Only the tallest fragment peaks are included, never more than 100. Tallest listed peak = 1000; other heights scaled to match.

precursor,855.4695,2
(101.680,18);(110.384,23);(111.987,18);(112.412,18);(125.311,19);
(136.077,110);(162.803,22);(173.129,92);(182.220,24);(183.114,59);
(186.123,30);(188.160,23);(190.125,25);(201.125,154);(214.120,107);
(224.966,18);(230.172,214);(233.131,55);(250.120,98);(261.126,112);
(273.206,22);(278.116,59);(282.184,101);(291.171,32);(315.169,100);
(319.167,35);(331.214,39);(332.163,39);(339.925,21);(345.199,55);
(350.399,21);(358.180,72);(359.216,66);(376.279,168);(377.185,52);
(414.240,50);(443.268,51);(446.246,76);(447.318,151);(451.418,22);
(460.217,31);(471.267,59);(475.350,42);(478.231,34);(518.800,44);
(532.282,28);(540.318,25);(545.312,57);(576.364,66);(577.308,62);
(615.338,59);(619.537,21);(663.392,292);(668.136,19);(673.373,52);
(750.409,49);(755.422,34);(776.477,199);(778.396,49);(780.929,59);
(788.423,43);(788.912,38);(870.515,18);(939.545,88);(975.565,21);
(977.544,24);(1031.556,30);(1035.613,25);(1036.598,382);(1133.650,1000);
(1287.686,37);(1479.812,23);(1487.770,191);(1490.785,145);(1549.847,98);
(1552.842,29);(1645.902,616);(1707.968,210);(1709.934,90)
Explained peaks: 376.279 [y1] | 447.318 [y2] | 576.364 [y3] | 663.392 [y4] | 776.477 [y5] | 939.545 [y6] | 1036.598 [y7] | 518.800 [y7++] | 1133.650 [y8] | 755.422 [y11++] | 201.125 [b2] | 414.240 [b4] | 577.308 [b5] | 183.114 [b2-H2O] | 282.184 [b3-H2O] | 173.129 [a2] | 214.120 [internal-VN] | 233.131 [internal-YP-CO] | 250.120 [internal-NY-CO] | 261.126 [internal-YP] | 278.116 [internal-NY] | 315.169 [internal-TVN] | 358.180 [internal-YPP] | 377.185 [internal-VNY] | 471.267 [internal-PPYI] | 478.231 [internal-TVNY] | 136.077 [immonium Y] | 230.172 [tag ion]
Candidates:
* VTVNYPPYISEAK[+229.1629]: 99%
PTMs: a TMT 6/10/11-plex tag on K13; Elemental formula: C77[13C]4H125N16[15N]O23; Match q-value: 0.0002; Protein: Neurotrimin (Ntm, Q99PJ0); Position in protein: 217-229; Measured neutral mass: 1708.924 Da

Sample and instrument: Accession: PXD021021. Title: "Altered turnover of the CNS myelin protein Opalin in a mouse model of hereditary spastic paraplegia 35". The origin of the sample is Mus musculus. Sample conditions: material: brain myelin; mixed conditions: wild type and FA2H knockout at 6, 13 and 17 months. Digestion protease: trypsin. Acquisition instrument: LTQ Orbitrap Velos. Processing: isotope clusters collapsed and converted to charge 1; other peaks left as measured.